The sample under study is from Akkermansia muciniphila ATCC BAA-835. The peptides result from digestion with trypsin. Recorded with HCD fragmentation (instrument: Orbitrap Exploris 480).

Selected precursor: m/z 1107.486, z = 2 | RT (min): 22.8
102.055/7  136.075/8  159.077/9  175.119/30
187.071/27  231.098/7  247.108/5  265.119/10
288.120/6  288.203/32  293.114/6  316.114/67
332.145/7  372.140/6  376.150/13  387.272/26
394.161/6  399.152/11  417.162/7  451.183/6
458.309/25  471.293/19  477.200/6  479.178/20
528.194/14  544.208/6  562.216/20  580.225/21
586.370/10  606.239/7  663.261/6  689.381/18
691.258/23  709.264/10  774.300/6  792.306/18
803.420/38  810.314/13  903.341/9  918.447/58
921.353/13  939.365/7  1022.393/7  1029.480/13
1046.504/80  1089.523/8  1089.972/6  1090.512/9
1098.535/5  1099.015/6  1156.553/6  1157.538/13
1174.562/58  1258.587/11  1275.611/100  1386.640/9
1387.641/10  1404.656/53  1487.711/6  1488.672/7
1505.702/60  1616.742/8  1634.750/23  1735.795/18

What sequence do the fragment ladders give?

The precursor sits at m/z 1107.486 with charge 2+, so the neutral mass is 2212.957 Da.

y ladder as read from the C-terminus, with water plus a proton (19.018) as the base:
y1 175.119: +156.101 = R
y2 288.203: +113.084 = L/I
y3 387.272: +99.069 = V
y4 458.309: +71.037 = A
y5 586.370: +128.061 = Q
y6 689.381: +103.011 = C
y7 803.420: +114.039 = N
y8 918.447: +115.027 = D
y9 1046.504: +128.057 = Q
y10 1174.562: +128.058 = Q
y11 1275.611: +101.049 = T
y12 1404.656: +129.045 = E
y13 1505.702: +101.046 = T
y14 1634.750: +129.048 = E
y15 1735.795: +101.045 = T
Intact peptide (MH+) less the final y ion: 478.17 = a stretch that the mass alone does not identify

b ladder (N-terminus first), start = proton (1.007):
b 187.071: +186.064 = a gap (could be W, or A + D, or E + G, in either order)
b 316.114: +129.043 = E
b 479.178: +163.064 = Y
b 580.225: +101.047 = T
b 709.264: +129.039 = E
b 810.314: +101.050 = T
b 939.365: +129.051 = E

That gives [186.064 Da]EYTETETQQDNCQAVLR; these steps do not settle the rest. Mass does not tell L from I, so L stands for either.

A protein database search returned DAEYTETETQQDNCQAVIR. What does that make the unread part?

DA weighs 186.064, for the gap of 186.064.
The whole peptide comes to 2212.954 Da, against 2212.957 measured.

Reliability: 99%
Ion assignments:
ion	m/z
y11	1275.61
y9	1046.50
b3	316.11
y13	1505.70
y10	1174.56
y8	918.45
y12	1404.66
y7	803.42
y2	288.20
y1	175.12
b2	187.07
y3	387.27
y4	458.31
b6-H2O	691.26
y14	1634.75
b5	580.23
b4	479.18
b5-H2O	562.22
y15	1735.80
b7-H2O	792.31
y6	689.38
y9-NH3	1029.48
b7	810.31
b8-H2O	921.35
int. EYT-H2O	376.15
y10-NH3	1157.54
y11-NH3	1258.59
b6	709.26
int. YT	265.12
y5	586.37
y12-H2O isotope	1387.64
a2	159.08
y12-H2O	1386.64
immonium Y	136.08
y14-H2O	1616.74
immonium E	102.06
int. TET	332.15
y13-NH3	1488.67
int. TE	231.10
b9-H2O	1022.39
b8	939.37
int. EY	293.11
int. EYT	394.16
a4	451.18
a3	288.12
y10-H2O	1156.55
int. YT-H2O	247.11